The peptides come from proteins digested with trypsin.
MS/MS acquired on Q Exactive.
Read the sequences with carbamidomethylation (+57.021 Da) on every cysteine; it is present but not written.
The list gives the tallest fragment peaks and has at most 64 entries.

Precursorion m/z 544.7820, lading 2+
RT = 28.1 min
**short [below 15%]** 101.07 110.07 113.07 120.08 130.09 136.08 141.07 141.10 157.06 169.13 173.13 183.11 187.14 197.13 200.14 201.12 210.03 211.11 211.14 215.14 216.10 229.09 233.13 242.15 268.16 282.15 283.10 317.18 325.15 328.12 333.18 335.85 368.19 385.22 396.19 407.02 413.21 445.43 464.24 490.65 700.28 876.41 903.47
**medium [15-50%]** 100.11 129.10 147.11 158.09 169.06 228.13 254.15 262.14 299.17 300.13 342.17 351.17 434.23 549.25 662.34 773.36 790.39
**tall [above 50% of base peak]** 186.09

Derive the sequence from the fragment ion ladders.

The uncharged mass of the precursor at m/z 544.7820 (2+) is 1087.549 Da.

y ions read from the C-terminal end; the starting point is water plus a proton (19.018):
y1 147.11: +128.09 = K
y2 262.14: +115.03 = D
y3 333.18: +71.04 = A
y4 434.23: +101.05 = T
y5 549.25: +115.02 = D
y6 662.34: +113.09 = L/I
y7 790.39: +128.05 = Q
y8 903.47: +113.08 = L/I
From the last y ion to the intact peptide (MH+): 185.09 = maybe A + N, or G + Q; order not shown

The b series goes from the N-terminus, and its starting value is a proton (1.007):
b2 186.09: +185.08 = maybe A + N, or G + Q; order not shown
b3 299.17: +113.08 = L/I

The steps fix <gap 185.08>LQLDTADK, where a mass stands for residues that they leave open. Any L could be I.

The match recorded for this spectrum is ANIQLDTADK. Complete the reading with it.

The gap of 185.08 is AN, calculated 185.080.
Calculated mass 1087.551 Da; observed 1087.549 Da.

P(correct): 99%
Fragment matches: 147.11 -> y1 | 262.14 -> y2 | 333.18 -> y3 | 434.23 -> y4 | 549.25 -> y5 | 662.34 -> y6 | 790.39 -> y7 | 903.47 -> y8 | 186.09 -> b2 | 299.17 -> b3 | 129.10 -> y1-H2O | 130.09 -> y1-NH3 | 773.36 -> y7-NH3 | 169.06 -> b2-NH3 | 282.15 -> b3-NH3 | 158.09 -> a2 | 200.14 -> int NI-CO | 228.13 -> int NI | 242.15 -> int IQ | 101.07 -> imm Q